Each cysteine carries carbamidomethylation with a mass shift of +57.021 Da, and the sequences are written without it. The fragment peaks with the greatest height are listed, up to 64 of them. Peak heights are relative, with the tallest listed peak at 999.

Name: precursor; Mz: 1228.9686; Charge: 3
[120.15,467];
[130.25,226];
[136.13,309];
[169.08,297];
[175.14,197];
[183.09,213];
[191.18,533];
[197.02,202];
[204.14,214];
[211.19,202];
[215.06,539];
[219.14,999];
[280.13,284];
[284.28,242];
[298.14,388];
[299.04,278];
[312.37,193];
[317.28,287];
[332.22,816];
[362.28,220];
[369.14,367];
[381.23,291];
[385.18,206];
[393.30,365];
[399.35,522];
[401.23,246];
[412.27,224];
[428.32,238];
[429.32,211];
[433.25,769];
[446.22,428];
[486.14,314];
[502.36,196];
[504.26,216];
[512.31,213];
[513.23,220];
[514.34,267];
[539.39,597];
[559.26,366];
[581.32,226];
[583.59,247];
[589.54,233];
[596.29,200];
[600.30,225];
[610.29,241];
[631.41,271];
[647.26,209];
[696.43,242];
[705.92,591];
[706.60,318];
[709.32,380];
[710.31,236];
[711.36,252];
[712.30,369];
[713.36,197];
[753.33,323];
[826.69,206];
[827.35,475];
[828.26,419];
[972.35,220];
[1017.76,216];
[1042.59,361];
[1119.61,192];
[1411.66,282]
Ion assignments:
y2 +GK 204.14
y3 +L 317.28
y4 +E 446.22
y5 +I 559.26
y5^2 280.13
y6 +H 696.43
y7 +G 753.33
y14^2 705.92
b2 +AF 219.14
b3 +I 332.22
b4 +T 433.25
y4-H2O 428.32
b5-H2O 512.31
a2 191.18
b10 or y10 1042.59
Imm-F 120.15
Imm-Y 136.13
Rank 1: AFITPLSLQAVSGYPVSDSLLDPAAEAAM(+15.99)GHIELGK, probability 90%
Calculated monoisotopic mass: 3683.8757 Da
Mass error: +2.3 ppm
Share of listed intensity explained: 36%
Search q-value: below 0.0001
Order not shown by the fragments: A1-F2, P5-D22, P23-M29, G35-K36

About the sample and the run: Sample from Salmonella phage SPN3US. Sample conditions: material: cells; medium: M9CA medium with glucose. The peptides come from proteins digested with trypsin. Measurements were performed with Orbitrap Fusion Lumos as the instrument. Expect fragment mass errors of up to 0.5 m/z.